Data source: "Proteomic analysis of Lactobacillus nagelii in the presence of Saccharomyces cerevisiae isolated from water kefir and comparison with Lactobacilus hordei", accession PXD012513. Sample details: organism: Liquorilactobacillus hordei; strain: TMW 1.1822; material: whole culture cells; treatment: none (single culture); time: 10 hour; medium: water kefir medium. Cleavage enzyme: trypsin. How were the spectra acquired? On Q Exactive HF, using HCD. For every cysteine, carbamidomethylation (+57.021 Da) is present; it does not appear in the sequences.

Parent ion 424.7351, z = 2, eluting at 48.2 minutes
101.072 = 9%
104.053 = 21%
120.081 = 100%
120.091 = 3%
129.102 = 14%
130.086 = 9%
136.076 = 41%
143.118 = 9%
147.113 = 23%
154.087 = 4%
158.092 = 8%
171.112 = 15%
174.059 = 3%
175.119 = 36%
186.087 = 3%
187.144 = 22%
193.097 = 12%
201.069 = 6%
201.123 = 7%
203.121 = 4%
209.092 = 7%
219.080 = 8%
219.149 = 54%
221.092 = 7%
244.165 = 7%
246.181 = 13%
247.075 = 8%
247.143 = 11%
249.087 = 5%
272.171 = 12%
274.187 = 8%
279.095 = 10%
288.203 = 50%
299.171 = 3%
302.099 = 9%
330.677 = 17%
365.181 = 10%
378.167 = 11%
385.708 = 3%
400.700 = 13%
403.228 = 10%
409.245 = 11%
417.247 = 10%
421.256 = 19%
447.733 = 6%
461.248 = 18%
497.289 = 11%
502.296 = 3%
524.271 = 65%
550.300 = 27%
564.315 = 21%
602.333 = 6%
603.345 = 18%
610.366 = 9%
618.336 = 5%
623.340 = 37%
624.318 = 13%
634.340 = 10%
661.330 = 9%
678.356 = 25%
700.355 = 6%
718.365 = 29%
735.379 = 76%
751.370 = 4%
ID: LGQEFVR - high, 99%
PTMs: none
Chemical formula: C38H61N11O11
Calculated mass: 847.4552 Da
Precursor mass error: +0.5 ppm
Intensity explained: 34%
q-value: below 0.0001
Protein: Xanthine phosphoribosyltransferase (xpt, A0A3S6QMK0)
Protein positions: 38-44
Species: Liquorilactobacillus hordei
Precursor neutral mass: 847.456 Da
Order not shown by the fragments: none
Identified fragments:
101.072 = 9% <imm. Q>
104.053 = 21% <?>
120.081 = 100% <imm. F>
120.091 = 3% <?>
129.102 = 14% <?>
130.086 = 9% <?>
136.076 = 41% <?>
143.118 = 9% <a2+>
147.113 = 23% <?>
154.087 = 4% <?>
158.092 = 8% <y1-NH3+>
171.112 = 15% <b2+>
174.059 = 3% <?>
175.119 = 36% <y1+>
186.087 = 3% <?>
187.144 = 22% <?>
193.097 = 12% <?>
201.069 = 6% <?>
201.123 = 7% <?>
203.121 = 4% <?>
209.092 = 7% <?>
219.080 = 8% <?>
219.149 = 54% <?>
221.092 = 7% <?>
244.165 = 7% <?>
246.181 = 13% <?>
247.075 = 8% <?>
247.143 = 11% <?>
249.087 = 5% <?>
272.171 = 12% <?>
274.187 = 8% <y2+>
279.095 = 10% <?>
288.203 = 50% <?>
299.171 = 3% <b3+>
302.099 = 9% <?>
330.677 = 17% <y5-H2O++>
365.181 = 10% <?>
378.167 = 11% <?>
385.708 = 3% <?>
400.700 = 13% <?>
403.228 = 10% <?>
409.245 = 11% <?>
417.247 = 10% <?>
421.256 = 19% <y3+>
447.733 = 6% <?>
461.248 = 18% <?>
497.289 = 11% <?>
502.296 = 3% <?>
524.271 = 65% <?>
550.300 = 27% <y4+>
564.315 = 21% <?>
602.333 = 6% <?>
603.345 = 18% <?>
610.366 = 9% <?>
618.336 = 5% <?>
623.340 = 37% <?>
624.318 = 13% <?>
634.340 = 10% <?>
661.330 = 9% <y5-NH3+>
678.356 = 25% <y5+>
700.355 = 6% <?>
718.365 = 29% <?>
735.379 = 76% <y6+>
751.370 = 4% <?>